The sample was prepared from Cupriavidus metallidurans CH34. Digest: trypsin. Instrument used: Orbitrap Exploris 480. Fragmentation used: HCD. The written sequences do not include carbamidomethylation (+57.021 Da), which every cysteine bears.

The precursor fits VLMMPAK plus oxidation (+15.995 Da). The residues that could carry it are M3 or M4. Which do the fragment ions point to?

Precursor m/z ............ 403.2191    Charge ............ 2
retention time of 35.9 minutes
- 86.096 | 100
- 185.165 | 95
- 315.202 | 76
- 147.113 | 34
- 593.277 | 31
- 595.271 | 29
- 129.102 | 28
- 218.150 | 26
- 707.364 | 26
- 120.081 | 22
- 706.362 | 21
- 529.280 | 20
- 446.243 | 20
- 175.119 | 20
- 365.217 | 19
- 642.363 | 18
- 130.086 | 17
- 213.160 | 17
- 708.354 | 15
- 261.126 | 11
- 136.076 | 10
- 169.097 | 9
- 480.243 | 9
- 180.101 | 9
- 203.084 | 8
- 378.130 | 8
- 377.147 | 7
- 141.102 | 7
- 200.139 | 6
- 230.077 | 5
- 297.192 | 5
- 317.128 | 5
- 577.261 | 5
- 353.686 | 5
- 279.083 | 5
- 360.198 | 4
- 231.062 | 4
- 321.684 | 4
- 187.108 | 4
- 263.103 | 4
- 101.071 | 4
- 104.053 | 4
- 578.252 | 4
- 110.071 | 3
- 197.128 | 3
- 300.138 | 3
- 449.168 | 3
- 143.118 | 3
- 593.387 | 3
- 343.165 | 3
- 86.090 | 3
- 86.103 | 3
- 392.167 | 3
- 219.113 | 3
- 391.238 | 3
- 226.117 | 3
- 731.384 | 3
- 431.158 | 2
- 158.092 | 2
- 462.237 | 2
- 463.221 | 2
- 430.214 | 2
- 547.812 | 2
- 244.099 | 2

b3 at 360.198 and y4 at 446.243: consistent with M3, not with M4. Result: site M3, VLM(ox)MPAK.

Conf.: 95%
Assigned peaks: 86.096: immonium L/I, 185.165: a2, 315.202: y3, 147.113: y1, 593.277: y5, 129.102: y1-H2O, 218.150: y2, 706.362: y6, 529.280: y5-CH4SO, 446.243: y4, 642.363: y6-CH4SO, 130.086: y1-NH3, 213.160: b2, 261.126: int. LM(ox), 169.097: int. PA, 141.102: int. PA-CO, 200.139: y2-H2O, 297.192: y3-H2O, 353.686: y6 2+, 279.083: int. M(ox)M, 360.198: b3, 321.684: y6-CH4SO 2+, 104.053: immonium M, 300.138: int. MPA, 392.167: int. LM(ox)M